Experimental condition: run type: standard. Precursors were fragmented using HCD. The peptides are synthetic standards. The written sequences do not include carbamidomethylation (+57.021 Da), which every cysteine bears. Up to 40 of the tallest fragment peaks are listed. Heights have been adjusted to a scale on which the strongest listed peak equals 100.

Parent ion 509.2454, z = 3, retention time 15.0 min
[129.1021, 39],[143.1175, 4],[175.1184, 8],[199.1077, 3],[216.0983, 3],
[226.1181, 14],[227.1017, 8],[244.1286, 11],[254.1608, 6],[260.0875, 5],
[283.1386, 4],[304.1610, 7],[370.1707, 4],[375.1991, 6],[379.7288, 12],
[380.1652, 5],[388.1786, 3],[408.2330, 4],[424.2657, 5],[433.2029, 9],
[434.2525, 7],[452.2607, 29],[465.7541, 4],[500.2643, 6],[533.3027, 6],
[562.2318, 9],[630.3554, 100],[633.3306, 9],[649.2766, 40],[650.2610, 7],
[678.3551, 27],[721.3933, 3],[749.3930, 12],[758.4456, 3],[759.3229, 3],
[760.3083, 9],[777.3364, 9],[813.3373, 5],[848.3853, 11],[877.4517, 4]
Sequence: RPPTPEAQSEEER
Chance of being right: 0.99
Formula: C62H100N20O25 | Calculated mass: 1524.7168 Da | Precursor mass error: -1.6 ppm | Bond coverage: 8 of 12 | Stretches of unproven order: R1-P2, P3-T4, P5-E6, S9-E10
What each peak is: 175.12 y1 | 199.11 internal-PT | 216.10 internal-QS | 227.10 internal-PE | 254.16 b2 | 304.16 y2 | 375.20 b7^2 | 380.17 y6-H2O^2 | 424.27 a4 | 433.20 y3 | 434.25 b4-H2O | 452.26 b4 | 649.28 y5 | 678.36 b6 | 721.39 a7 | 749.39 b7 | 759.32 y6-H2O | 760.31 y6-NH3 | 777.34 y6 | 877.45 b8